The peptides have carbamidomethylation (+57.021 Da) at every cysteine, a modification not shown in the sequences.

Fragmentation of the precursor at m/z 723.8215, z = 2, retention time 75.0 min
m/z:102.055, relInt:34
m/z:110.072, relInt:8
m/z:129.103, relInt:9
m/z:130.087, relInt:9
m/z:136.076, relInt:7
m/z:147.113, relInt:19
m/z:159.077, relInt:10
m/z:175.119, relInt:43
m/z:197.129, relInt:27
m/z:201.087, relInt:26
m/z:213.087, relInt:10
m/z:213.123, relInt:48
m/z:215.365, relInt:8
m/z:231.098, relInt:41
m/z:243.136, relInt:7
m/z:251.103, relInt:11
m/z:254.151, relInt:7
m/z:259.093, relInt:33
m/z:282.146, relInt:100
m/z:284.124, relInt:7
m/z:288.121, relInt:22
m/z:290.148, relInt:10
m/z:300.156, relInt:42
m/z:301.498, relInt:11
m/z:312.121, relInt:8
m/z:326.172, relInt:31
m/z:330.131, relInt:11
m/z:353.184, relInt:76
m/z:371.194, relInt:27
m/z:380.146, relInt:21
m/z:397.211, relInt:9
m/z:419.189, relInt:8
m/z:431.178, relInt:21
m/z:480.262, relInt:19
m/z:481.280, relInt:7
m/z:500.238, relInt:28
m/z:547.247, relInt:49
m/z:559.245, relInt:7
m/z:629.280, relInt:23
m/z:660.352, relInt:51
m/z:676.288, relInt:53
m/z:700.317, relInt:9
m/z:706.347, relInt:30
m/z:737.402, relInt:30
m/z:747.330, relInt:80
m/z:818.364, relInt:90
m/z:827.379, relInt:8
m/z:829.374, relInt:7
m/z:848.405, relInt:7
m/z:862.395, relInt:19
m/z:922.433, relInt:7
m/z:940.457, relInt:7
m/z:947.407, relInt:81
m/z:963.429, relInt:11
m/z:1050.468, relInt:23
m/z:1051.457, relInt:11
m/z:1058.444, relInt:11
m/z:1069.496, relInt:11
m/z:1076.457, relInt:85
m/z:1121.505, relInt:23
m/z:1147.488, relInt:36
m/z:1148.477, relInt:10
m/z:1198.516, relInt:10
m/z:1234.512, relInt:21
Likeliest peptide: [Acetyl]-GLSAEEAAEQEDR (0.99)
PTMs: acetylation on the N-terminus
Theoretical neutral mass: 1445.6270 Da
Precursor mass error: +1.0 ppm
Share of listed intensity explained: 68%
Order taken from the database: G1-L2
Fragment ions: imm(E) = 102.055, internal SA = 159.077, y1 = 175.119, internal AE = 201.087, b2 = 213.123, internal EE-CO = 231.098, internal EE = 259.093, b3-H2O = 282.146, internal SAE = 288.121, y2 = 290.148, b3 = 300.156, internal AEE-H2O = 312.121, internal AEE = 330.131, b4-H2O = 353.184, b4 = 371.194, y3 = 419.189, b5 = 500.238, y4 = 547.247, b6 = 629.280, y5 = 676.288, b7 = 700.317, y6 = 747.330, y7 = 818.364, y8 = 947.407, y9-H2O = 1058.444, y9 = 1076.457, y10 = 1147.488, y11 = 1234.512

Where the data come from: Sample conditions: organism: Gallus gallus; fraction: high-pH fraction 7. Protease used: trypsin. Note that the data were acquired on Q Exactive with HCD fragmentation.